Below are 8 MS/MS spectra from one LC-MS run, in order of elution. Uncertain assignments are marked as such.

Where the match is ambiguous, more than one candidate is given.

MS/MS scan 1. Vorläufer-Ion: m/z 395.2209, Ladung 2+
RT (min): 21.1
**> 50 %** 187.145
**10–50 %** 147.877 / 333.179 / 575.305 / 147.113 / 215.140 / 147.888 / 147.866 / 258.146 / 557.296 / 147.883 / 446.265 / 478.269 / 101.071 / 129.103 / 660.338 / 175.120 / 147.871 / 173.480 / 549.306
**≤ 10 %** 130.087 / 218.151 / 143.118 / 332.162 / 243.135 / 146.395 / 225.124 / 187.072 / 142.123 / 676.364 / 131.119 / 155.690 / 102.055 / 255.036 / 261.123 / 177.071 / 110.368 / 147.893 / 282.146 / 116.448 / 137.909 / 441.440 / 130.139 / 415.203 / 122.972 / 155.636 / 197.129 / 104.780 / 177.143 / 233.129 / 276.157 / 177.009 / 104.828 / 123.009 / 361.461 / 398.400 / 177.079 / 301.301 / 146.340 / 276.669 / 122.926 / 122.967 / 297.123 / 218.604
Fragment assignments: 187.145 is a2, 333.179 is y3, 575.305 is y5, 147.113 is y1, 215.140 is b2, 258.146 is y2-H2O, 557.296 is y5-H2O, 446.265 is y4, 129.103 is y1-H2O, 130.087 is y1-NH3, 243.135 is int. IE, 225.124 is int. IE-H2O, 187.072 is int. GE, 102.055 is Imm-E, 197.129 is b2-H2O, 276.157 is y2
Proposed peptides:
  TIELGEK (confidence 0.90)
Elemental formula: C34H60N8O13 | Explained intensity: 46% | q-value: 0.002 | Precursor neutral mass: 788.427 Da

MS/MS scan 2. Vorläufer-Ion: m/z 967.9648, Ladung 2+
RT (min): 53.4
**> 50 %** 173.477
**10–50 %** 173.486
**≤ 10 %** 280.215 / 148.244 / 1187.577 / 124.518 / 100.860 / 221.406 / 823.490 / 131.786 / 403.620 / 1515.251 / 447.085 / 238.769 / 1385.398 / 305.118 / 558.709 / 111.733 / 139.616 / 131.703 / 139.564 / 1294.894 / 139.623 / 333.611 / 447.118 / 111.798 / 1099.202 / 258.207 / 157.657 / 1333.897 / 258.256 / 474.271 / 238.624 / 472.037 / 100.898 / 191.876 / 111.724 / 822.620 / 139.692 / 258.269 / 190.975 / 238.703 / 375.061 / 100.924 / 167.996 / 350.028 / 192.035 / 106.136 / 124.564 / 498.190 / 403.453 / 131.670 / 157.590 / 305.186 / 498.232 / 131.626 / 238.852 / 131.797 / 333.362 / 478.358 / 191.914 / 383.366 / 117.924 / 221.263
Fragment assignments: 1187.577 is y10, 474.271 is y4
Proposed peptides:
  FSGQSQLDENNIQEGLR (confidence 0.60)
Precursor neutral mass: 1933.915 Da

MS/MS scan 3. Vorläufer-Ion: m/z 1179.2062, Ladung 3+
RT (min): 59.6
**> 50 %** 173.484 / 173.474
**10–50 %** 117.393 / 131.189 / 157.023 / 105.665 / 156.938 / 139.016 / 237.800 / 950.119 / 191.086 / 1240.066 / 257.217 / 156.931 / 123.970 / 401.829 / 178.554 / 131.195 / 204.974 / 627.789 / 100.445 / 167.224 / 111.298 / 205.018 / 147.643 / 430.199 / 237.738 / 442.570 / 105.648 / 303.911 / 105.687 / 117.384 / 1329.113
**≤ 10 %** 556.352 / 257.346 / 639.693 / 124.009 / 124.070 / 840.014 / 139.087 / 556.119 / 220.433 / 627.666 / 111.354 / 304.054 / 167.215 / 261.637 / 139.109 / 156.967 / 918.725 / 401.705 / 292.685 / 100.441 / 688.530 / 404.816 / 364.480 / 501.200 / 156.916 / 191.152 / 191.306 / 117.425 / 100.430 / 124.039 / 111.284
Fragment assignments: no assignments
Proposed peptides: not identified
Precursor neutral mass: 3534.597 Da

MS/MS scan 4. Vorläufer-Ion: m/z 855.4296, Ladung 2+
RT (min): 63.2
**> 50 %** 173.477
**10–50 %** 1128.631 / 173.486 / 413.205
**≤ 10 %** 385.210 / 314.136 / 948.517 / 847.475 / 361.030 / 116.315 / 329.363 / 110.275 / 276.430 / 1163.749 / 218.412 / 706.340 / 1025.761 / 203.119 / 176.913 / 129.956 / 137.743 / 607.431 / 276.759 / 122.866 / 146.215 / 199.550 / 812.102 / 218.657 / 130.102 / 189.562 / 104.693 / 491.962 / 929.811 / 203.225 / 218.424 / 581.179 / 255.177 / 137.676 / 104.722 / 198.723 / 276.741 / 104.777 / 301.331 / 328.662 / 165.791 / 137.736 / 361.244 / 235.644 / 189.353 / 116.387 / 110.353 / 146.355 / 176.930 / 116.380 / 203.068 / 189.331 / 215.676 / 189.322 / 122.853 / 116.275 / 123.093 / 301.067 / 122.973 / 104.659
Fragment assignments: no assignments
Proposed peptides: no peptide assigned
Precursor neutral mass: 1708.845 Da

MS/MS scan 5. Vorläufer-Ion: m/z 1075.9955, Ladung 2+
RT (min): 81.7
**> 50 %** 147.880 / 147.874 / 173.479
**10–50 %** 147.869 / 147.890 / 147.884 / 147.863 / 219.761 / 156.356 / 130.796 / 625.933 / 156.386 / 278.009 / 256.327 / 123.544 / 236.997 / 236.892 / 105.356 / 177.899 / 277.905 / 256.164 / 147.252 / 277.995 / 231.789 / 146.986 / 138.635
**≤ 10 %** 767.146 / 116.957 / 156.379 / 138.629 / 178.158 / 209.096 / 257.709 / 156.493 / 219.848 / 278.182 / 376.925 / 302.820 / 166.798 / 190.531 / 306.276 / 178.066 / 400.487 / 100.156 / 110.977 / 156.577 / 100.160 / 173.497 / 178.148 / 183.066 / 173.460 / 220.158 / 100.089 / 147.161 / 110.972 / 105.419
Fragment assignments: no assignments
Proposed peptides: no confident match
Precursor neutral mass: 2149.976 Da

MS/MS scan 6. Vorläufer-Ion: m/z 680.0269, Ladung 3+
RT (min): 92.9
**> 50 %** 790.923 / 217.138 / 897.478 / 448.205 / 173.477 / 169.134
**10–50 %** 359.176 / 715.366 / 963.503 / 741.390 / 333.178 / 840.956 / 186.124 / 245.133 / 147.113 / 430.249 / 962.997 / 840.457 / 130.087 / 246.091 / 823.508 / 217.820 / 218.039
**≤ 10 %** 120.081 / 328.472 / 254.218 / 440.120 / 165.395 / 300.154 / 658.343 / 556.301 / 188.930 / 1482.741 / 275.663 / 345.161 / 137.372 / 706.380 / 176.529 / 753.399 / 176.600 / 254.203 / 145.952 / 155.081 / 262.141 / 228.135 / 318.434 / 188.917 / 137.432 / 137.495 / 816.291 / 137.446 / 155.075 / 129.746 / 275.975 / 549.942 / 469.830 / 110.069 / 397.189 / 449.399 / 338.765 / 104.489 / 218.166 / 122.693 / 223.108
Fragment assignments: no assignments
Proposed peptides: no confident match
Precursor neutral mass: 2037.059 Da

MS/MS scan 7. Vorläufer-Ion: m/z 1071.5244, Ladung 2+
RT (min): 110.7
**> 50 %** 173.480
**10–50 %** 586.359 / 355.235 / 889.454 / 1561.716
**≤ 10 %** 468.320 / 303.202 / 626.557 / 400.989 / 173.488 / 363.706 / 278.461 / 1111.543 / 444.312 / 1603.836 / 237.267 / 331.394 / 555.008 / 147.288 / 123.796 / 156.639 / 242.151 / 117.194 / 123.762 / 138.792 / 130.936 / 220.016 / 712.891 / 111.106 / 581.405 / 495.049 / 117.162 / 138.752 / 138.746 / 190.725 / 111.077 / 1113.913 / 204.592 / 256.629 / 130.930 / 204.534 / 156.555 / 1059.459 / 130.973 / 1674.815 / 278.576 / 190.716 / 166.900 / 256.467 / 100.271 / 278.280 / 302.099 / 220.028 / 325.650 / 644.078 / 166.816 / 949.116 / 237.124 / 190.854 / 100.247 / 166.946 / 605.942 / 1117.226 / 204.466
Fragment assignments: 1561.716 is b15, 1111.543 is y10, 302.099 is b3
Proposed peptides:
  DDALAFVDAINEVSTATYAR (confidence 0.40)
Precursor neutral mass: 2141.034 Da

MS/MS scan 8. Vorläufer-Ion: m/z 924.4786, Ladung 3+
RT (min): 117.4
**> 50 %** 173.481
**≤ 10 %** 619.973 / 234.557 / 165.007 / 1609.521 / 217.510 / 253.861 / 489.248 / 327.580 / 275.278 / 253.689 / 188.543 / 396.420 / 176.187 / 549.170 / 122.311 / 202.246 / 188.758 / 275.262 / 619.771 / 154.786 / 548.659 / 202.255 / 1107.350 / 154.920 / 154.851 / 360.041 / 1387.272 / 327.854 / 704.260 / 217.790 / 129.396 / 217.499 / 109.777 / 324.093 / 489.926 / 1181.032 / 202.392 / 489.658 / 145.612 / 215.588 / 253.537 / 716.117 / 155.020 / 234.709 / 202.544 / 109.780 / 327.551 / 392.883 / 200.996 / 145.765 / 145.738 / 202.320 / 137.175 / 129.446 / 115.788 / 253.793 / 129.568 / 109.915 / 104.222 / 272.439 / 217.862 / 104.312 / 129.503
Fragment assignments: no assignments
Proposed peptides: not identified
Precursor neutral mass: 2770.414 Da

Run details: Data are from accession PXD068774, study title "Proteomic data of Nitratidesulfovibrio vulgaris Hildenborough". Sample: Nitratidesulfovibrio vulgaris str. Hildenborough. Experimental condition: strain: Hildenborough DSM 644; material: whole cell pellet; treatment: no sulfamethoxazole; dose: 0 µM; medium: hydrogen, acetate, sulfate; time: day 31, late stationary phase; extract: tryptic digest of crude extract. enzyme=trypsin. The fragmentation method was HCD, and the measurements were made on Orbitrap Fusion.